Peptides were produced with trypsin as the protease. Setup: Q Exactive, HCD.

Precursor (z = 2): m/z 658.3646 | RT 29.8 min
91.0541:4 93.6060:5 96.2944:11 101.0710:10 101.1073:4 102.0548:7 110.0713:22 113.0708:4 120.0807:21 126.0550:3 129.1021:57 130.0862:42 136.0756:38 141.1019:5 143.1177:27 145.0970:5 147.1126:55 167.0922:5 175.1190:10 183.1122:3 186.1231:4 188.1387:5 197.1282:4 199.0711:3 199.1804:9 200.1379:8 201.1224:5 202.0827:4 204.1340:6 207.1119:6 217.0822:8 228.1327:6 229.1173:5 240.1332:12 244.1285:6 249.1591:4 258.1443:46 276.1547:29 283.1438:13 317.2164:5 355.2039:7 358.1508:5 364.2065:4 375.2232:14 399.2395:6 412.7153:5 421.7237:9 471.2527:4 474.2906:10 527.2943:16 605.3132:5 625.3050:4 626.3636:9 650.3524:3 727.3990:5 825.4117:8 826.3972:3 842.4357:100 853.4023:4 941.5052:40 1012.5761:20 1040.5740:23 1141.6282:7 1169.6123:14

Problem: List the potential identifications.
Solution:
  RAIGEVTDVVEK: secure

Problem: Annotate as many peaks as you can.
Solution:
101.1073 → immonium K
102.0548 → immonium E
129.1021 → y1-H2O
130.0862 → y1-NH3
147.1126 → y1
183.1122 → int VT-H2O
199.0711 → int TD-H2O
201.1224 → int VT
217.0822 → int TD
229.1173 → int EV
258.1443 → y2-H2O
276.1547 → y2
355.2039 → b7-H2O++
364.2065 → b7++
375.2232 → y3
412.7153 → b8-H2O++
421.7237 → b8++
471.2527 → b9++
474.2906 → y4
527.2943 → b5
626.3636 → b6
727.3990 → b7
825.4117 → b8-NH3
842.4357 → b8
941.5052 → b9
1012.5761 → a10
1040.5740 → b10
1169.6123 → b11

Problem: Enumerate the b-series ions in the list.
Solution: b5, b6, b7, b8, b9, b10 and b11.